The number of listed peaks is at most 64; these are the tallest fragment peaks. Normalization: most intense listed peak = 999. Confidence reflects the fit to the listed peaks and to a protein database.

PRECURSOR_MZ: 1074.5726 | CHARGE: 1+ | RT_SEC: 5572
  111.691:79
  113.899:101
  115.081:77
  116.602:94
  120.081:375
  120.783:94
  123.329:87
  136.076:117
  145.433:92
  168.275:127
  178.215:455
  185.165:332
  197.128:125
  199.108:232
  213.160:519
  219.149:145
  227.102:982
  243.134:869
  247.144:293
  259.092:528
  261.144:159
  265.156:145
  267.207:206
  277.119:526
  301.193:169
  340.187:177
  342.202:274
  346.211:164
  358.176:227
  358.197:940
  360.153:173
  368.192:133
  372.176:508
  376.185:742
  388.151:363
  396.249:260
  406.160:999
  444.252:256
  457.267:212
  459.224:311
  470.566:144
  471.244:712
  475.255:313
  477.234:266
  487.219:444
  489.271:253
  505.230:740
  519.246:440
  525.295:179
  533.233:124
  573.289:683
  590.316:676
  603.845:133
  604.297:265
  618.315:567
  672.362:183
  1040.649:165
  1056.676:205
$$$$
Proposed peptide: VLEEFVPEI
Conf.: confident
Modified residues: none
Precursor mass error: +0.8 ppm
Cleavages seen: 6 of 8
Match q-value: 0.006
From protein: MAP kinase-activating death domain protein (MADD, Q8WXG6)
Position in protein: 1593-1601
Taxon: Homo sapiens
Assignments:
- 120.08: imm F
- 185.17: a2
- 213.16: b2
- 243.13: y2-H2O
- 261.14: y2
- 340.19: y3-H2O
- 342.20: b3
- 358.18: EFV-H2O internal
- 358.20: y3
- 372.18: LEE internal
- 376.19: EFV internal
- 388.15: EEF-H2O internal
- 406.16: EEF internal
- 457.27: y4
- 471.24: b4
- 505.23: EEFV internal
- 519.25: LEEF internal
- 590.32: a5
- 618.32: b5

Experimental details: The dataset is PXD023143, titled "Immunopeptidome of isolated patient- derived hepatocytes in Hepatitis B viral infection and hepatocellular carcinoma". Biological source: Homo sapiens. Experimental condition: extract: HLA-I bound peptides (immunoprecipitation). Sample preparation did not include digestion with a protease. Fragmentation was carried out by HCD, with Orbitrap Fusion Lumos as the instrument.